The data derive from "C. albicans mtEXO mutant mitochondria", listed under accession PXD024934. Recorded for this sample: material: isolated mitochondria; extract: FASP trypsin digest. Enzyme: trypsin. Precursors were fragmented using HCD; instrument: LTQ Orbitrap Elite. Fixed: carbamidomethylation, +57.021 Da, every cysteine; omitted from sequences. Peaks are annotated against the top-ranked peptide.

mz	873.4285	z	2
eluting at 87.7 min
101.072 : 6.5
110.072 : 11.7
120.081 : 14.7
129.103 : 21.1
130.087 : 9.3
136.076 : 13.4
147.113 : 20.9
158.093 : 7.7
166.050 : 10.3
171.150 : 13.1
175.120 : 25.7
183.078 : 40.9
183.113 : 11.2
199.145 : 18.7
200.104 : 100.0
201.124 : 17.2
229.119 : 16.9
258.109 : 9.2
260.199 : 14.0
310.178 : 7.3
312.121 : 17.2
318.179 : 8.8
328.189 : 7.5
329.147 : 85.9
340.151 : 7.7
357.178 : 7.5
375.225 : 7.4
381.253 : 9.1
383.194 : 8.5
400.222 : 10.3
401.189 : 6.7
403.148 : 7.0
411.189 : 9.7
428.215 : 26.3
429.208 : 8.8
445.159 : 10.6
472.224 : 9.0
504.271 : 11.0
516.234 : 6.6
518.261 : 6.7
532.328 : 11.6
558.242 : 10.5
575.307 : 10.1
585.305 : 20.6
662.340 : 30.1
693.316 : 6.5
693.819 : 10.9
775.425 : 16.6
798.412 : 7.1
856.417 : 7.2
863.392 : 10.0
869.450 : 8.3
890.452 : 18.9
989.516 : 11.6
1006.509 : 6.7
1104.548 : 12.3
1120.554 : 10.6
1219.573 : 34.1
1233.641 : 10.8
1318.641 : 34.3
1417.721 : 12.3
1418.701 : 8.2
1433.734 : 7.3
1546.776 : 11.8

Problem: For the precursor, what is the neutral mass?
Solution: First m/z − 1.00728, then × 2: 1744.842 Da.

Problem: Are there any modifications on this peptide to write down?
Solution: No modifications to list.

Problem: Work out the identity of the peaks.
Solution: 147.113 y1 +K; 260.199 y2 +I; 375.225 y3 +D; 504.271 y4 +E; 575.307 y5 +A; 662.340 y6 +S; 775.425 y7 +I; 890.452 y8 +D; 989.516 y9 +V; 1104.548 y10 +D; 1219.573 y11 +D; 1318.641 y12 +V; 1417.721 y13 +V; 200.104 b2 +AQ; 329.147 b3 +E; 428.215 b4 +V; 856.417 b8; 129.103 y1-H2O; 130.087 y1-NH3; 183.078 b2-NH3; 312.121 b3-NH3; 411.189 b4-NH3; 400.222 a4; 171.150 int VV-CO; 183.113 int IS-H2O; 199.145 int VV; 201.124 int IS; 229.119 int EV; 258.109 int QE; 310.178 int EVV-H2O; 328.189 int EVV; 357.178 int QEV; 403.148 int SAED; 445.159 int DDVD; 101.072 immonium Q

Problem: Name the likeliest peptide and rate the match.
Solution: AQEVVDDVDISAEDIK
Conf.: near certain, 99%
Lower-ranked matches: none found

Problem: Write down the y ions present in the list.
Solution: y1, y2, y3, y4, y5, y6, y7, y8, y9, y10, y11, y12 and y13.

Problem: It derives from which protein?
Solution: Asr2p (ASR2, A0A1D8PTU7), residues 145 to 160.